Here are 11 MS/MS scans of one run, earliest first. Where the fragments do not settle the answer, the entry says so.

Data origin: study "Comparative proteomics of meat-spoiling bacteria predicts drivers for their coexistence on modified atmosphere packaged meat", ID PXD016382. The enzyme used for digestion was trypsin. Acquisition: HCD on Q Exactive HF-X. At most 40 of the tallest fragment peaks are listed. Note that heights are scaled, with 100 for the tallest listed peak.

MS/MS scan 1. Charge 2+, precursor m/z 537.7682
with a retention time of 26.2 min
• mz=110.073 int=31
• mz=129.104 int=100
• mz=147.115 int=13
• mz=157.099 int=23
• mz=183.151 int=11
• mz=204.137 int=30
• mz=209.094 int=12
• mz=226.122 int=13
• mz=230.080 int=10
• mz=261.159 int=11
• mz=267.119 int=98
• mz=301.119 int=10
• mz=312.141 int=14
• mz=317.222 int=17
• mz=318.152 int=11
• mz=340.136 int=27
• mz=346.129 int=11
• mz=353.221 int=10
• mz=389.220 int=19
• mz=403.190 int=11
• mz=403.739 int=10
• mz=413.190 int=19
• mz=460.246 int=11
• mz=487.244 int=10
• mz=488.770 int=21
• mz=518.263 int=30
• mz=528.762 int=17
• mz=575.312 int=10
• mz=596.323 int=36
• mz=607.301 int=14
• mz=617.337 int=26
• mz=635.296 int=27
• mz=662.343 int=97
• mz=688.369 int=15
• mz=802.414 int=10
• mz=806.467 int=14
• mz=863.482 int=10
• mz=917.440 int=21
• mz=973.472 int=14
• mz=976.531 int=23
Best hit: GVDNAVEGANK with an M+1 precursor
Match probability: 90%
Competing matches: none
Mods: none | Molecular formula: C43H72N14O18
Ions assigned: a2 (129.104), y5 (518.263), y6 (617.337), b2 (157.099), y9 (917.440), y4 (389.220), p-17^2 (528.762), y7 (688.369), y1 (147.115), y2 (261.159), y8 (802.414), int(DNA) (301.119)

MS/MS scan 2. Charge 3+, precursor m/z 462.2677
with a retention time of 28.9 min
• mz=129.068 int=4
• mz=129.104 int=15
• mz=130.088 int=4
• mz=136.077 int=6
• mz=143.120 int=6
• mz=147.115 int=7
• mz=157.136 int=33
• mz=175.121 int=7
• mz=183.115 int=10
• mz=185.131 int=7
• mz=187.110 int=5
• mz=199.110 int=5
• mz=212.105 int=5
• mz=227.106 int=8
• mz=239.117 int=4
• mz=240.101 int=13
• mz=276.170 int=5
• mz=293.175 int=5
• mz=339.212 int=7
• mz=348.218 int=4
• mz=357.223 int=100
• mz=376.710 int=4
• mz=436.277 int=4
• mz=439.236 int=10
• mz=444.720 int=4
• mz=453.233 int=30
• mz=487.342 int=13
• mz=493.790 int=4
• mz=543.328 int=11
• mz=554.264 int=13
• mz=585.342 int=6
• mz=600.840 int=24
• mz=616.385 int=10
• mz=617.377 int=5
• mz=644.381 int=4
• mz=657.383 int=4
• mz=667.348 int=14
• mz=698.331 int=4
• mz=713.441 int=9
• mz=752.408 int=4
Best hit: ALDVDKVTPNK(cam)K
Match probability: 70%
Competing matches: none
Ions assigned: a2 (157.136), y10^2 (600.840), y1-18 (129.104), y4 (543.328), b2 (185.131), y1 (147.115), y5 (644.381), y1-17 (130.088), y7^2 (436.277), y8^2 (493.790), y11^2 (657.383)

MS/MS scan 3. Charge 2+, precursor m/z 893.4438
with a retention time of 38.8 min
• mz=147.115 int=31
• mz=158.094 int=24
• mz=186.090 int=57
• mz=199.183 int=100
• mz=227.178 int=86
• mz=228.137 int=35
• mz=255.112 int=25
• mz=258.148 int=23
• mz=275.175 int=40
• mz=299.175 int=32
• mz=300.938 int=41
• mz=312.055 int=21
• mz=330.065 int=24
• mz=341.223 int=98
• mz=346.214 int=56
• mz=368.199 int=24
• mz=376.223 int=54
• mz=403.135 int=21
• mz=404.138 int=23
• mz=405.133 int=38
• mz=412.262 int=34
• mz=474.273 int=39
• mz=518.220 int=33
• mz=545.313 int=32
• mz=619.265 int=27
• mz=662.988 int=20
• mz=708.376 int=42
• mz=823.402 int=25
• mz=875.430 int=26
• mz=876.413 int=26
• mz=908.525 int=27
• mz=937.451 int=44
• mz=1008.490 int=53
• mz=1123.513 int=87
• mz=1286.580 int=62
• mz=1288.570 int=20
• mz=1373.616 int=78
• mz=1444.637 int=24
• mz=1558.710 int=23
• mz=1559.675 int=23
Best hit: ILNASYDANDYAQAQK with an M+1 precursor
Match probability: 99%
Competing matches: none
Mods: none | Molecular formula: C77H117N21O28 | Species: Leuconostoc gasicomitatum
Ions assigned: a2 (199.183), b3 (341.223), y10 (1123.513), b2 (227.178), y12 (1373.616), y11 (1286.580), int(NA) (186.090), y3 (346.214), y9 (1008.490), y8 (937.451), y6 (708.376), y2 (275.175), y4 (474.273), int(LN) (228.137), b4 (412.262), y5 (545.313), int(LNA) (299.175), y1 (147.115), y7 (823.402), int(NA-28) (158.094), y2-17 (258.148), y14 (1558.710)

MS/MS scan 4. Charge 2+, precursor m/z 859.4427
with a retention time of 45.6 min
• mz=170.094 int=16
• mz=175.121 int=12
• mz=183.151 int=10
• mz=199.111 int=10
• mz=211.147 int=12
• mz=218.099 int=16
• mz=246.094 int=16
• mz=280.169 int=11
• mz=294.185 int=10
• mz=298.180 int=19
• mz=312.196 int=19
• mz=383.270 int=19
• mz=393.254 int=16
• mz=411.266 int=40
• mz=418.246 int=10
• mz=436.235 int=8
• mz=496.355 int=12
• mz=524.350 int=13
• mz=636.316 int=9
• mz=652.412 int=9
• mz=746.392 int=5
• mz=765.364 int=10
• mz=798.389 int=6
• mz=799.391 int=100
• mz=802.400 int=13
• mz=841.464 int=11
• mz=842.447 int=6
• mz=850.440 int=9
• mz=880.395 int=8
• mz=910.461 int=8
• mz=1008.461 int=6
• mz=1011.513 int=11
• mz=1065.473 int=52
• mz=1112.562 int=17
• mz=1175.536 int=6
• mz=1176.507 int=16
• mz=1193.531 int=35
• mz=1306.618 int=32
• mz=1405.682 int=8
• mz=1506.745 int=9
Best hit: LPTVIQGQDEAEFNR with an M+1 precursor
Match probability: 99%
Competing matches: none
Mods: none | Molecular formula: C74H117N21O26
Ions assigned: y9 (1065.473), b4 (411.266), y10 (1193.531), y11 (1306.618), b3 (312.196), int(PTV) (298.180), a4 (383.270), y10-17 (1176.507), b4-18 (393.254), b5 (524.350), y14^2 (802.400), y1 (175.121), a5 (496.355), b2 (211.147), int(PTV-18) (280.169), a2 (183.151), y6 (765.364), b3-18 (294.185), int(PT) (199.111), y5 (636.316), y13 (1506.745), b6 (652.412), y12 (1405.682), y7 (880.395), y3 (436.235)

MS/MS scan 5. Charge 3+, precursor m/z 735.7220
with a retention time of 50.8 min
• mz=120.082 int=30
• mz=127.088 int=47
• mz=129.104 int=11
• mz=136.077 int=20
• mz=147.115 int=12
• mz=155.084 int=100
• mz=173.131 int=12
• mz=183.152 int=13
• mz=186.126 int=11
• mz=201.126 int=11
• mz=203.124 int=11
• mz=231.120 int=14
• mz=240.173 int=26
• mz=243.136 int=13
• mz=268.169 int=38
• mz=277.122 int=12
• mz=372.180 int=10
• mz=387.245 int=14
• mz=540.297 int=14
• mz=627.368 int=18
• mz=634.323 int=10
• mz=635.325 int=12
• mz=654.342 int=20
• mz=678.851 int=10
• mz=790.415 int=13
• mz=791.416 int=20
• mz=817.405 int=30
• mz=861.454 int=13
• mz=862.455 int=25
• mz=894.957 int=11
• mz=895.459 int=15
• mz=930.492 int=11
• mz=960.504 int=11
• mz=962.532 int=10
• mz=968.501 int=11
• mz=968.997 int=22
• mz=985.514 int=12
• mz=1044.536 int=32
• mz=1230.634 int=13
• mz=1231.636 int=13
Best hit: GPIFSIETQSVNLYNGHQAK with an M+2 precursor
Match probability: 99%
Competing matches: none
Mods: none | Molecular formula: C98H151N27O31
Ions assigned: b2 (155.084), a2 (127.088), b3 (268.169), y9 (1044.536), y7 (817.405), Imm-F (120.082), a3 (240.173), y17^2+i (968.997), y6 (654.342), Imm-Y (136.077), y16^2+i (895.459), y5 (540.297), y11+i (1231.636), y11 (1230.634), int(IE) (243.136), y1 (147.115), y2-17 (201.126), y17^2 (968.501), y16^2 (894.957), y1-18 (129.104), y8 (930.492)

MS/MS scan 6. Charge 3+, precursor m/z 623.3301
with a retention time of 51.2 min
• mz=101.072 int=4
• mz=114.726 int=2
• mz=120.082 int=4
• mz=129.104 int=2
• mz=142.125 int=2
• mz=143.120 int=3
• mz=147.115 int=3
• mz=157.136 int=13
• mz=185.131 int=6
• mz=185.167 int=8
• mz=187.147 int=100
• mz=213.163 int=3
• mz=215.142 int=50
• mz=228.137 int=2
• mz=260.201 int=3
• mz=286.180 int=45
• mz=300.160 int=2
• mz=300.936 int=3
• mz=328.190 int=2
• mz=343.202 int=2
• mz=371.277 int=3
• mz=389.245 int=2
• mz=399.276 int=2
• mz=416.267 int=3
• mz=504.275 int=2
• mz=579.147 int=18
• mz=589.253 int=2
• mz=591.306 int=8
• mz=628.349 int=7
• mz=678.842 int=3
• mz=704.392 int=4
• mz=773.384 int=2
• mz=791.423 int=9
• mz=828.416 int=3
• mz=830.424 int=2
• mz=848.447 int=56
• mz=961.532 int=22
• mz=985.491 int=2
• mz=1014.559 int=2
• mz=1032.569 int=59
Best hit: VLDAIEELGYHPN(deam)AVAR
Match probability: 70%
Competing matches: none
Ions assigned: a2 (185.167), y6 (628.349), b2 (213.163), y4 (416.267), y15^2 (828.416), y12^2 (678.842), b3 (328.190), y9 (985.491)

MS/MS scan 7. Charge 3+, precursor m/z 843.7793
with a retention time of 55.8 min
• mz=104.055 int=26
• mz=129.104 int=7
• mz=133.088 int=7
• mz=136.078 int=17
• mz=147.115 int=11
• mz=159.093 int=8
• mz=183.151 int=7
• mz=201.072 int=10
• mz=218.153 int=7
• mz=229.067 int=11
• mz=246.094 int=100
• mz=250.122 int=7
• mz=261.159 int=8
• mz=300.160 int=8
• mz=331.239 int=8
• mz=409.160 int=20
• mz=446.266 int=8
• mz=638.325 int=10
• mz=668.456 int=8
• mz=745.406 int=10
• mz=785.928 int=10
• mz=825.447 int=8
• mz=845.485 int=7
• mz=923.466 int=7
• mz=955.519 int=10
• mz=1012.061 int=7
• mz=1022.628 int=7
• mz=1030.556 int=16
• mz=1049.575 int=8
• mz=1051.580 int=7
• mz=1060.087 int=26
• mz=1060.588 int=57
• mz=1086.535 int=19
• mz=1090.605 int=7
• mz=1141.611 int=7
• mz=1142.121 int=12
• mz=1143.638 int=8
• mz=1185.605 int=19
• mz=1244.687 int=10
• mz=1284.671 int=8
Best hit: MNYPINTAQHLTIGEVDAIDLAK with an M+2 precursor
Match probability: 70%
Competing matches: MNYPIN(deam)TAQHLTIGEVDAIDLAK with an M+1 precursor, probability 15%
Deamidation and a 13C precursor both add about 1 Da.
Species: Leuconostoc gasicomitatum
Ions assigned for the first candidate: b2 (246.094), y20^2+i (1060.588), y20^2 (1060.087), Imm-M (104.055), b3 (409.160), Imm-Y (136.078), y10 (1030.556), y21^2+i (1142.121), y1 (147.115), b2-17 (229.067), y9-18 (955.519), y12 (1244.687), y3 (331.239), y4 (446.266), int(IGE) (300.160), y11 (1143.638), y1-18 (129.104), y20-17^2 (1051.580), y21^2 (1141.611), y2 (218.153)

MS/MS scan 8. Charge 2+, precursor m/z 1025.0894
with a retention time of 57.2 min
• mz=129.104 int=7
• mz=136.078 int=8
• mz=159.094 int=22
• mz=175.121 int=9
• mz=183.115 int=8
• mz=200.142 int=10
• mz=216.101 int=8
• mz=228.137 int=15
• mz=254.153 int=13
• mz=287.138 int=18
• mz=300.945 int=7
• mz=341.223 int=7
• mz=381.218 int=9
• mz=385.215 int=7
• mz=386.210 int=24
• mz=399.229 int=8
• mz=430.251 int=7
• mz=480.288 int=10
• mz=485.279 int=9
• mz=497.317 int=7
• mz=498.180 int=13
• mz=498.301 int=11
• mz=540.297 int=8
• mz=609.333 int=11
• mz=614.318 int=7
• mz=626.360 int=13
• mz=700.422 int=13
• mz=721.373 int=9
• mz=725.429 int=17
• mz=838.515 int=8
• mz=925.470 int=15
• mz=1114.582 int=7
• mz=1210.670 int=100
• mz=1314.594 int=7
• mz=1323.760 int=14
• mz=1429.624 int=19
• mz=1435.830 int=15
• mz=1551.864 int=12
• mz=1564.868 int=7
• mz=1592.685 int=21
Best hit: QVIGVEVIPGAVADAQINVR with an M+1 precursor
Match probability: 90%
Competing matches: none
Mods: none | Molecular formula: C90H154N26O28 | Species: Leuconostoc gasicomitatum
Ions assigned: y12 (1210.670), b7 (725.429), b2 (228.137), y13 (1323.760), y6 (700.422), b6 (626.360), y15 (1551.864), b6-17 (609.333), a2 (200.142), b5-17 (480.288), b4-17 (381.218), y1 (175.121), b8 (838.515), int(IGVE) (399.229), b3 (341.223), b5 (497.317), int(GVEV) (385.215)

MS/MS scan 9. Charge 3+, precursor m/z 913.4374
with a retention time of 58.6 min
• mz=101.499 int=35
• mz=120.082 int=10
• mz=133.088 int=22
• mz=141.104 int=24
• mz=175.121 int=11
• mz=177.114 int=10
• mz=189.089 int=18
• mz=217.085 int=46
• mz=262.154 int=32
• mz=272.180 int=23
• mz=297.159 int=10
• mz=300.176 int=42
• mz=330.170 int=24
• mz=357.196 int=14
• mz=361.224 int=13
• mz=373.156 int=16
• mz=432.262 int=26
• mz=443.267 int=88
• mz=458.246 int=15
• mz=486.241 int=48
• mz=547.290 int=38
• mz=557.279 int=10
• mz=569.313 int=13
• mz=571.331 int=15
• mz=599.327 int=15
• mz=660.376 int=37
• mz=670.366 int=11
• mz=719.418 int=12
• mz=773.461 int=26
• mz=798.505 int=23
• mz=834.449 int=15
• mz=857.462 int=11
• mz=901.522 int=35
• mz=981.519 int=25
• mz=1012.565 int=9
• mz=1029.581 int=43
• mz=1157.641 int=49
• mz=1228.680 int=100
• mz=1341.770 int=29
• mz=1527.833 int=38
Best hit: SELADYFDDKQSEDIFDYIPAQK with an M+1 precursor
Match probability: 90%
Competing matches: none
Mods: none | Molecular formula: C123H177N27O44 | Species: Leuconostoc gelidum
Ions assigned: y4 (443.267), b2 (217.085), y8 (981.519), b3 (330.170), a2 (189.089), y7 (834.449), y6 (719.418), Imm-F (120.082), int(PAQ) (297.159)

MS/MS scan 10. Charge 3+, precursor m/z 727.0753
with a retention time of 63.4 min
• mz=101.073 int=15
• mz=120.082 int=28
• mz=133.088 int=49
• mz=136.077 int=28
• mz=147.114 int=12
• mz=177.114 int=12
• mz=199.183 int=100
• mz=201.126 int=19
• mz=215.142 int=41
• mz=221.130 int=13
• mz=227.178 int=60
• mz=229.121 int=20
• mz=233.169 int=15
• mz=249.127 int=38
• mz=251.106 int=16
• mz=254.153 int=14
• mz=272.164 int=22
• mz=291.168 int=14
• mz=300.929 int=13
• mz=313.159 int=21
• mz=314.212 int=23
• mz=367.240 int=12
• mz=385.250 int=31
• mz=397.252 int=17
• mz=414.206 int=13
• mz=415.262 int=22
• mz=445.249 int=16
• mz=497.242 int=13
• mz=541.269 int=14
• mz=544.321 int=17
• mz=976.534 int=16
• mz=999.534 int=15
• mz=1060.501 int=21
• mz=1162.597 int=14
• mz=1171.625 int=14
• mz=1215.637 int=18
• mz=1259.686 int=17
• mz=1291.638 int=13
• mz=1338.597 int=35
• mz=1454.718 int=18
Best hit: LILSAIIYEYTQTAHAVGSK with an M+1 precursor
Match probability: 90%
Competing matches: none
Mods: none | Molecular formula: C100H160N24O30
Ions assigned: a2 (199.183), b2 (227.178), int(ILSA) (385.250), Imm-Y (136.077), int(ILS) (314.212), int(LSA) (272.164), y13 (1454.718), Imm-Q (101.073), y10 (999.534), y11 (1162.597), y3 (291.168), int(LSA-18) (254.153), y12 (1291.638), y1 (147.114)

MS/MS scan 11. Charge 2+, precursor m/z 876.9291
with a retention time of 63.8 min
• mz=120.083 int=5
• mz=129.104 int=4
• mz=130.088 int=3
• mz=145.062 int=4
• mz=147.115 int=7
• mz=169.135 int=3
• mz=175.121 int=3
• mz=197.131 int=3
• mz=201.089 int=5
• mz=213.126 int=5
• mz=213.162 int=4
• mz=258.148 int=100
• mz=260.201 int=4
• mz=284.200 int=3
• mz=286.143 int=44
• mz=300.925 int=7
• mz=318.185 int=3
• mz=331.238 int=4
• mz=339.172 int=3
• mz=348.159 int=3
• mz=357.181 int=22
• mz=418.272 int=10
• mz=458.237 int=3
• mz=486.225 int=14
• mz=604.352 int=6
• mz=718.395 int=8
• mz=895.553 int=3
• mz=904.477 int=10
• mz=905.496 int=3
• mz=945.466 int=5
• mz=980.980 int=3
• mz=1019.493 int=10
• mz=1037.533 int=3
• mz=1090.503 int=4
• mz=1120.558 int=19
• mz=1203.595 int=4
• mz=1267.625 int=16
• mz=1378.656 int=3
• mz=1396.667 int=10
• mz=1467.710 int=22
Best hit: (cam)-DIAEFTDWNWSALK
Match probability: 50%
Competing matches: D(cam)IAEFTDWNWSALK, probability 20%
Too few site-determining ions to place the modification firmly.
Ions assigned for the first candidate: a2 (258.148), b2 (286.143), b3 (357.181), y12 (1467.710), y9 (1120.558), y10 (1267.625), b4 (486.225), y7 (904.477), y4 (418.272), y11 (1396.667), y6 (718.395), y1 (147.115), y5 (604.352), int(AE) (201.089), Imm-F (120.083), y1-18 (129.104), a1 (145.062), y2 (260.201), y3 (331.238), y1-17 (130.088), b3-18 (339.172), int(AEF) (348.159), y11-18 (1378.656)